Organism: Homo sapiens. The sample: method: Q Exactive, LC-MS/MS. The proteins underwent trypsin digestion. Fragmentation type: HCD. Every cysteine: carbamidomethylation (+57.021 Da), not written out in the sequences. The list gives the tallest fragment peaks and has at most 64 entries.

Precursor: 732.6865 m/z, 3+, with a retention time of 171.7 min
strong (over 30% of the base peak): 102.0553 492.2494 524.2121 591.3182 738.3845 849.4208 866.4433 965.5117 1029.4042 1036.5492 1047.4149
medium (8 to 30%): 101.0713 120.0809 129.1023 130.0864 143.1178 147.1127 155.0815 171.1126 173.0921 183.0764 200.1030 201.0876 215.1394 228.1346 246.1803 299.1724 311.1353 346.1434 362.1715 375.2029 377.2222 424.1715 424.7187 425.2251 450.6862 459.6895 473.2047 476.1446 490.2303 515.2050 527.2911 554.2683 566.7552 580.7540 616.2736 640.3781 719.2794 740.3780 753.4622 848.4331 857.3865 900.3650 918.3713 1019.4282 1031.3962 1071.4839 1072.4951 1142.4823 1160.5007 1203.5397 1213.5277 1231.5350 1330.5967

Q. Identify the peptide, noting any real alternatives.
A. EAQSRCGEEIAVQFVDMVK
How sure: almost certain, 99%

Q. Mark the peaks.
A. immonium Q (101.0713), a1 (102.0553), immonium F (120.0809), y1-18 (129.1023), y1-17 (130.0864), AV-28 internal (143.1178), y1 (147.1127), AV internal (171.1126), a2 (173.0921), b2-18 (183.0764), AQ internal (200.1030), b2 (201.0876), VQ internal (228.1346), y2 (246.1803), AVQ internal (299.1724), b3-18 (311.1353), VDM internal (346.1434), FVD internal (362.1715), VQF internal (375.2029), y3 (377.2222), y7-18^2 (424.7187), b8-18^2 (450.6862), b8^2 (459.6895), CGEE internal (476.1446), QFVD internal (490.2303), y4 (492.2494), b9-18^2 (515.2050), b9^2 (524.2121), b5-18 (554.2683), b10^2 (580.7540), y5 (591.3182), b11^2 (616.2736), y6 (738.3845), y7-18 (848.4331), y7-17 (849.4208), y7 (866.4433), b8-18 (900.3650), b8 (918.3713), y8 (965.5117), b9-18 (1029.4042), y9 (1036.5492), b9 (1047.4149), b10-18 (1142.4823), b10 (1160.5007), a11 (1203.5397), b11-18 (1213.5277), b11 (1231.5350), b12 (1330.5967)

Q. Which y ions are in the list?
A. y1, y2, y3, y4, y5, y6, y7, y8 and y9.

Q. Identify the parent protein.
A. D-3-phosphoglycerate dehydrogenase (PHGDH, O43175), residues 290 to 308.

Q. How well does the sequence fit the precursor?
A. +1.2 ppm, based on a calculated m/z of 732.6856.